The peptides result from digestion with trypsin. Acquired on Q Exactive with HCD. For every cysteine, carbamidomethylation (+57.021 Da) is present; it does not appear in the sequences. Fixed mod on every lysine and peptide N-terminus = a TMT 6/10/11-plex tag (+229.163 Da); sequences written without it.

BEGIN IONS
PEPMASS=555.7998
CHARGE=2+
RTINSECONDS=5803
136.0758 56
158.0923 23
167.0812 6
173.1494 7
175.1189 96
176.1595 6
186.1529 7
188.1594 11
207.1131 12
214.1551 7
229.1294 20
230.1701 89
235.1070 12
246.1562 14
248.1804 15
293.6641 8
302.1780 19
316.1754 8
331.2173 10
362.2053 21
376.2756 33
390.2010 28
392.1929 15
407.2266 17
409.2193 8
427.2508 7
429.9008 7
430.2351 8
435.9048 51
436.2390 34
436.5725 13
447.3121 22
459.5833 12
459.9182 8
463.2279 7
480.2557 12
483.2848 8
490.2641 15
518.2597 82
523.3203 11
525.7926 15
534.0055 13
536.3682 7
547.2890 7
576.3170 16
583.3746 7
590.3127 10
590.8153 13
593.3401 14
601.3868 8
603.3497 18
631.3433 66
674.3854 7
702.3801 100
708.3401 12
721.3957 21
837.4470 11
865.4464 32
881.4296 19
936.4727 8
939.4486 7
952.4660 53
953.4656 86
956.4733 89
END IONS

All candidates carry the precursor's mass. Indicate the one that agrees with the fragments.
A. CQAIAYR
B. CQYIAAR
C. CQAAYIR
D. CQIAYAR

Best fit: D
b and y ions with a match: 8 for A, 8 for B, 6 for C and 12 for D.

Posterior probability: 99%
Identified fragments:
136.0758 imm Y
158.0923 y1-NH3
175.1189 y1
207.1131 AY-CO internal
229.1294 y2-NH3
230.1701 whole tag
235.1070 AY internal
246.1562 y2
362.2053 a1
390.2010 b1
392.1929 y3-NH3
409.2193 y3
463.2279 y4-NH3
480.2557 y4
490.2641 a2
518.2597 b2
547.2890 precursor-NH3++
576.3170 y5-NH3
593.3401 y5
603.3497 a3
631.3433 b3
674.3854 a4
702.3801 b4
721.3957 y6
837.4470 a5
865.4464 b5
936.4727 b6